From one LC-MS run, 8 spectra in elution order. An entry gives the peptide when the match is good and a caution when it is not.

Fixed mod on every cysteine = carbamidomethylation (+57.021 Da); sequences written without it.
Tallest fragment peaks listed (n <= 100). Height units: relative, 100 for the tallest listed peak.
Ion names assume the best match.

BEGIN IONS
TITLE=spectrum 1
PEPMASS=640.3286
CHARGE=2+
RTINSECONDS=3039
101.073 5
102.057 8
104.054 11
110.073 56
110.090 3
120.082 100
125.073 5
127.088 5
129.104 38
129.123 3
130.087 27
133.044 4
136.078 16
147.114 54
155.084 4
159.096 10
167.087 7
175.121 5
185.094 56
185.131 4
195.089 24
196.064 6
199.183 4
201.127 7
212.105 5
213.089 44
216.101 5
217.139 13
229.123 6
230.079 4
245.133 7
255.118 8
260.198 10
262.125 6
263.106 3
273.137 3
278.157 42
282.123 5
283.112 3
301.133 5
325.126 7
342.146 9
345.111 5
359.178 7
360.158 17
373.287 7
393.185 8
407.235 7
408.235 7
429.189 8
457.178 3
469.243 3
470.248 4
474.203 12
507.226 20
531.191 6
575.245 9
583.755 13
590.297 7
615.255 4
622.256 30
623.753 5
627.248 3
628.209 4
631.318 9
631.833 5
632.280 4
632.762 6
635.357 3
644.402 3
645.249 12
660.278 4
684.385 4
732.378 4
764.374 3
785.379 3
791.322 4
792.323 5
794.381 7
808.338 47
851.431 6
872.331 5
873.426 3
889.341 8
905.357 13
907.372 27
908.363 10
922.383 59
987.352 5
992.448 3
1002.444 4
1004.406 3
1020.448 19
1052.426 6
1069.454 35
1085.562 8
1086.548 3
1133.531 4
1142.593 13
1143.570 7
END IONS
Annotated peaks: nothing assigned
Likeliest peptide: no peptide assigned

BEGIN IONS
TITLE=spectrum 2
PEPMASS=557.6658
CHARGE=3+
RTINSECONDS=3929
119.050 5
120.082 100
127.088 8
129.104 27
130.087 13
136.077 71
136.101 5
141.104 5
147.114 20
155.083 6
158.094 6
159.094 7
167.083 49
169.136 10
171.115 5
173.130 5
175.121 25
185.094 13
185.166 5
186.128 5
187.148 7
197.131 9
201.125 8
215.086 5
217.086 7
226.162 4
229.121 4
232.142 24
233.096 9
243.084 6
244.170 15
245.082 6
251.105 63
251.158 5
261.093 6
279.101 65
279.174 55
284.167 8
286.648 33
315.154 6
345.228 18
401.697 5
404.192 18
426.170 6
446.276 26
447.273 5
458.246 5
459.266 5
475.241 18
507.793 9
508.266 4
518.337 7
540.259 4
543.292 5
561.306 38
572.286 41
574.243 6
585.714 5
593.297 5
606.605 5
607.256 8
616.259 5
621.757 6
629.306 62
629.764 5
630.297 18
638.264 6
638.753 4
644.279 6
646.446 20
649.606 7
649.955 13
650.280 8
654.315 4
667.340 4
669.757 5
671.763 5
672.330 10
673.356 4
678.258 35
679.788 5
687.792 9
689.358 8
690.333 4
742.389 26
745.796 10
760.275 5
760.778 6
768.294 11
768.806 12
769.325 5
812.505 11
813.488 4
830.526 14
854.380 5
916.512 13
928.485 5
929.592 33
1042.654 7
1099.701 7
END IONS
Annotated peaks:
m/z 158.094: y1-NH3
m/z 175.121: y1
m/z 226.162: b2
m/z 286.648: y6++
m/z 315.154: y7++
m/z 404.192: y4
m/z 518.337: int(PPPLL)
m/z 561.306: y12-NH3++
m/z 572.286: y6
m/z 629.306: y7
m/z 646.446: b6
m/z 742.389: y8
m/z 812.505: b8-H2O
m/z 813.488: b8-NH3
m/z 830.526: b8
m/z 928.485: y10
m/z 929.592: b9
m/z 1099.701: b11
Likeliest peptide: KPPPLLPSVLGPAGGDR 90%

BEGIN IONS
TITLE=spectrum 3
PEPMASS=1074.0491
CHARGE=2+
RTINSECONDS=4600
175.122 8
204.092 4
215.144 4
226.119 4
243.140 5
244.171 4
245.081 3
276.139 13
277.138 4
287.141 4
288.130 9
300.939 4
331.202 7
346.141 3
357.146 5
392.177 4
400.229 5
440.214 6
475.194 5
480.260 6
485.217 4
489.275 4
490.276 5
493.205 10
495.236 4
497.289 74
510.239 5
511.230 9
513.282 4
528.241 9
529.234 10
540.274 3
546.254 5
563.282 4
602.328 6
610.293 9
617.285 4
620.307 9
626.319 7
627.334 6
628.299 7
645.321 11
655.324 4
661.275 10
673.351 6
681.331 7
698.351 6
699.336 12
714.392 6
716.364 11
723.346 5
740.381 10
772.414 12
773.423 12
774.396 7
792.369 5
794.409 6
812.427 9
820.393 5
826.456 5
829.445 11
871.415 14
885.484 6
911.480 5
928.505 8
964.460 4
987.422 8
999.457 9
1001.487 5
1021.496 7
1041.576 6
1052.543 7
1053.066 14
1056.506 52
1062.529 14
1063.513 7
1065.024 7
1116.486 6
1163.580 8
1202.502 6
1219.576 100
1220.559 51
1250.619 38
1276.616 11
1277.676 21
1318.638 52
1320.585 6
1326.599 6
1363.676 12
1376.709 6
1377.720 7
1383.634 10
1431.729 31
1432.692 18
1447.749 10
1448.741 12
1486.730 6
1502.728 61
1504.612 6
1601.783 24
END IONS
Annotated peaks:
m/z 175.122: y1
m/z 226.119: int(PGA)
m/z 357.146: b4-H2O
m/z 400.229: y4
m/z 480.260: y5-NH3
m/z 497.289: y5
m/z 528.241: b5-H2O
m/z 529.234: b5-NH3
m/z 546.254: b5
m/z 610.293: y11++
m/z 626.319: y6
m/z 628.299: b6-NH3
m/z 645.321: b6
m/z 698.351: b7-H2O
m/z 699.336: b7-NH3
m/z 716.364: b7
m/z 723.346: y7-NH3
m/z 740.381: y7
m/z 812.427: b8-NH3
m/z 829.445: b8
m/z 871.415: y8
m/z 911.480: b9-NH3
m/z 928.505: b9
m/z 999.457: y9
m/z 1056.506: y10
m/z 1065.024: prec-H2O++
m/z 1202.502: y11-NH3
m/z 1219.576: y11
m/z 1318.638: y12
m/z 1431.729: y13
m/z 1502.728: y14
m/z 1601.783: y15
Likeliest peptide: DATSK(carb)VALVYGQMNEPPGAR 90%

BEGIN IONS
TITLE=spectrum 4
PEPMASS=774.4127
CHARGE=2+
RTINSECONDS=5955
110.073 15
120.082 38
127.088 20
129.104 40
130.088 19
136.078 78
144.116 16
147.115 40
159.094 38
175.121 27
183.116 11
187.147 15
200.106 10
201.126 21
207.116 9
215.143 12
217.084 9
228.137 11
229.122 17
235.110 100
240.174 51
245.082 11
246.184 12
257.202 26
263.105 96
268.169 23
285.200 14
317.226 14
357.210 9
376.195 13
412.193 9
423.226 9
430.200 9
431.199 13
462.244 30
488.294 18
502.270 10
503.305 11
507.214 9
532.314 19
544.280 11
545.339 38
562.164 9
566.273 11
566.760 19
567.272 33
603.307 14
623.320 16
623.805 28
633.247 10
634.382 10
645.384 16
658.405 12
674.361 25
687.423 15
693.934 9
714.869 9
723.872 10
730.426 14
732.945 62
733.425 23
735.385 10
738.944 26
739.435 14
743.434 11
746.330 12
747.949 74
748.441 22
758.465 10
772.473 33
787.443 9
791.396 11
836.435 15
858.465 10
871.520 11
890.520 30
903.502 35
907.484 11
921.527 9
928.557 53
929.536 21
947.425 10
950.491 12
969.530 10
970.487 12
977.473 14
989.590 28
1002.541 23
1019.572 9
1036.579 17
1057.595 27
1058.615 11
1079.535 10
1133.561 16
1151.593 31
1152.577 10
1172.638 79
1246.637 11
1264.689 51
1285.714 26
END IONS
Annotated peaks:
m/z 120.082: Imm-F
m/z 129.104: y1-H2O
m/z 130.088: y1-NH3
m/z 147.115: y1
m/z 235.110: a2
m/z 246.184: y2
m/z 263.105: b2
m/z 357.210: y3-H2O
m/z 376.195: b3
m/z 545.339: y5
m/z 658.405: y6
m/z 772.473: y7
m/z 871.520: y8
m/z 928.557: y9
m/z 1057.595: y10
m/z 1172.638: y11
m/z 1285.714: y12
Likeliest peptide: DFIDEGVNIGLEVK 99%

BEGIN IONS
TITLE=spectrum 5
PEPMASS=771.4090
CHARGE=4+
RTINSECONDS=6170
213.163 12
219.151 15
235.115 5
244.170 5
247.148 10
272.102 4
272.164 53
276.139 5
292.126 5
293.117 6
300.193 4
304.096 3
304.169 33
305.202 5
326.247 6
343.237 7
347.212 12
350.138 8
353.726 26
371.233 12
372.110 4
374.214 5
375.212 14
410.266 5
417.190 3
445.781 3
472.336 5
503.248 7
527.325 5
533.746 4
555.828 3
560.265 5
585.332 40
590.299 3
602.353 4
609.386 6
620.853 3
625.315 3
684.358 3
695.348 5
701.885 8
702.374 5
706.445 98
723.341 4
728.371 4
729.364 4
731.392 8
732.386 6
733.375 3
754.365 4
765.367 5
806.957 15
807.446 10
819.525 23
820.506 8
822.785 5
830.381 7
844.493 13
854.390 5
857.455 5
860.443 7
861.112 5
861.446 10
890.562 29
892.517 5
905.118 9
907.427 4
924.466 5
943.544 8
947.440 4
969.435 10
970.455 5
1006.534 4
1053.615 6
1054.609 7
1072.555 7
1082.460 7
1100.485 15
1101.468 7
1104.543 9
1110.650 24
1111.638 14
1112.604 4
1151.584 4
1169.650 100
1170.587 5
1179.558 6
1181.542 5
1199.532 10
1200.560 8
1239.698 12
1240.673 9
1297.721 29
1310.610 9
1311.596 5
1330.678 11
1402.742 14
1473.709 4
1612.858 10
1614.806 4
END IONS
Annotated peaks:
m/z 244.170: a3
m/z 272.164: b3
m/z 305.202: y5++
m/z 343.237: a4
m/z 350.138: int(YEG)
m/z 353.726: y6++
m/z 371.233: b4
m/z 410.266: y7++
m/z 445.781: y8++
m/z 472.336: y4
m/z 527.325: y9++
m/z 555.828: y10++
m/z 609.386: y5
m/z 701.885: y12++
m/z 706.445: y6
m/z 723.341: int(PIYEGY)
m/z 806.957: y14++
m/z 819.525: y7
m/z 822.785: y23+++
m/z 861.112: y24+++
m/z 861.446: y24+++ isotope
m/z 890.562: y8
m/z 1053.615: y9
m/z 1110.650: y10
m/z 1239.698: y11
m/z 1402.742: y12
m/z 1612.858: y14
Likeliest peptide: TGIVMDSGDGVTHTVPIYEGYALPHAILR 90%

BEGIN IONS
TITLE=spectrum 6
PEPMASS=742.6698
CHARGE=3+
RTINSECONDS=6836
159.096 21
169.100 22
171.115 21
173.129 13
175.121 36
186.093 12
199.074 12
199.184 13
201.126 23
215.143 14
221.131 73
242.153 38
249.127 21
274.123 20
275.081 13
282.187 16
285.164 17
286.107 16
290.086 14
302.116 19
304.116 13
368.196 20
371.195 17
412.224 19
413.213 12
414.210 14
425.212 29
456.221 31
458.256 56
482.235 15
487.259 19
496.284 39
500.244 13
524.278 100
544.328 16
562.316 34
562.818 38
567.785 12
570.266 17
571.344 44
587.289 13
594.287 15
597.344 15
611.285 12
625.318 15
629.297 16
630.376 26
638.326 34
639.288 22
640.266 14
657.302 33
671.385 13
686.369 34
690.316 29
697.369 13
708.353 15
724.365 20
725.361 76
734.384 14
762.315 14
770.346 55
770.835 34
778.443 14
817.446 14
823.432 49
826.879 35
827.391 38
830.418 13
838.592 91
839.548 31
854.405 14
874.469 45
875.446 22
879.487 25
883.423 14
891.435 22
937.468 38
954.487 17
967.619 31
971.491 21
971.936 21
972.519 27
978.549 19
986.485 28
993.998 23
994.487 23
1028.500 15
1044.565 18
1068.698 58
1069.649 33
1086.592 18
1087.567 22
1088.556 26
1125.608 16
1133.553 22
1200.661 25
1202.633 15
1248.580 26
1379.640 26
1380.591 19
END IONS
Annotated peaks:
m/z 159.096: Imm-W
m/z 171.115: b2
m/z 175.121: y1
m/z 285.164: b3
m/z 412.224: y6++
m/z 458.256: y3
m/z 571.344: y4
m/z 686.369: y5
m/z 690.316: y10++
m/z 770.346: y11++
m/z 823.432: y6
m/z 826.879: y12++
m/z 986.485: y7
m/z 1133.553: y8
m/z 1248.580: y9
m/z 1379.640: y10
Likeliest peptide: GLNCELCMDFYHDLPWR 99%

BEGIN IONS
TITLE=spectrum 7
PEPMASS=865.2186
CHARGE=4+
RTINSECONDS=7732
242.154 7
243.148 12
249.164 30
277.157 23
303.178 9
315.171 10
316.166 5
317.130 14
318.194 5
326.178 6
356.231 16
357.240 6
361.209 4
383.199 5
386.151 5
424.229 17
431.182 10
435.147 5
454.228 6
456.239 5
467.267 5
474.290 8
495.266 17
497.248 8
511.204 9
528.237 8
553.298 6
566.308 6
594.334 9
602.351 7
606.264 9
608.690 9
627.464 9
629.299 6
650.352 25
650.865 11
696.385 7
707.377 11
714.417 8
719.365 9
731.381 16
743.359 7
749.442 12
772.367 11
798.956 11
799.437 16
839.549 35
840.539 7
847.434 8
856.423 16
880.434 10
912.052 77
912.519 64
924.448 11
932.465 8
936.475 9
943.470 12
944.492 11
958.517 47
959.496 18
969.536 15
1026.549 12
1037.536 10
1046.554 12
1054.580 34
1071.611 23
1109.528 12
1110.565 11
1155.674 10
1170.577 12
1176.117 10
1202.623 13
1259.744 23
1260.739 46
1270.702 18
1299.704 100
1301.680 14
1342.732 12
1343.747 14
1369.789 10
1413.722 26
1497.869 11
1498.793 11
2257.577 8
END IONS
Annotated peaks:
m/z 249.164: a2
m/z 277.157: b2
m/z 424.229: b3
m/z 467.267: a4
m/z 495.266: b4
m/z 594.334: b5
m/z 627.464: y5
m/z 749.442: y13++
m/z 798.956: y14++
m/z 839.549: y7
m/z 924.448: b9
m/z 1037.536: b10
m/z 1054.580: y19++
m/z 1202.623: y22-NH3++
m/z 1369.789: y12
m/z 1497.869: y13
Likeliest peptide: YLFAVTGN(deam)GLANQGNNPEVQVDTSKPDILILR 70%

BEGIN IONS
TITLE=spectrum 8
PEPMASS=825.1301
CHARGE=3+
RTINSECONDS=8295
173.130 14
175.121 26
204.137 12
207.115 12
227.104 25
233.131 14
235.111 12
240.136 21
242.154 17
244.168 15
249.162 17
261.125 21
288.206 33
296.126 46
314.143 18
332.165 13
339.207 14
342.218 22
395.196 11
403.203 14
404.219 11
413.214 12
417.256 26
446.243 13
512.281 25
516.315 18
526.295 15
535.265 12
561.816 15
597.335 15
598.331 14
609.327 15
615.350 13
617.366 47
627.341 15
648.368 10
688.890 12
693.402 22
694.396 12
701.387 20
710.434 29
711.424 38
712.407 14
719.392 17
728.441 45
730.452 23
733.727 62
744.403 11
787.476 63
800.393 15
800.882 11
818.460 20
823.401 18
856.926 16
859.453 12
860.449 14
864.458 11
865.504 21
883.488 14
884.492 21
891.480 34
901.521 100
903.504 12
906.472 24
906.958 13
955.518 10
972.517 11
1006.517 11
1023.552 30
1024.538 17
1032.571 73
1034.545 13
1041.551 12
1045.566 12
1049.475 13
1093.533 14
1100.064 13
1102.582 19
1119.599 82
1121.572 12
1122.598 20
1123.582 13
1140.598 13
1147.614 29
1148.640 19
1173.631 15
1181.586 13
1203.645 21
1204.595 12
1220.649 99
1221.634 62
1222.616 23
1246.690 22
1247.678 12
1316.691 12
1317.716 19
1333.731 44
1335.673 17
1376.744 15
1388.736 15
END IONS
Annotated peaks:
m/z 204.137: y2
m/z 244.168: a3
m/z 404.219: y4
m/z 535.265: y5
m/z 694.396: b8-H2O
m/z 701.387: y7-H2O
m/z 712.407: b8
m/z 719.392: y7
m/z 818.460: y8
m/z 1032.571: y10
m/z 1147.614: y11
m/z 1246.690: y12
m/z 1317.716: y13
m/z 1388.736: y14
Likeliest peptide: GLTSPGAKLYPAAVDTIVAIMAEGK 75%

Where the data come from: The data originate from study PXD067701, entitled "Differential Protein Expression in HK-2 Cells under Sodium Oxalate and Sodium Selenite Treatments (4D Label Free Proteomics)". The sample under study is from Homo sapiens. Experimental condition: strain: HK-2; material: cells; treatment: sodium oxalate. Proteins were digested with trypsin. Data were collected with HCD fragmentation on Q Exactive.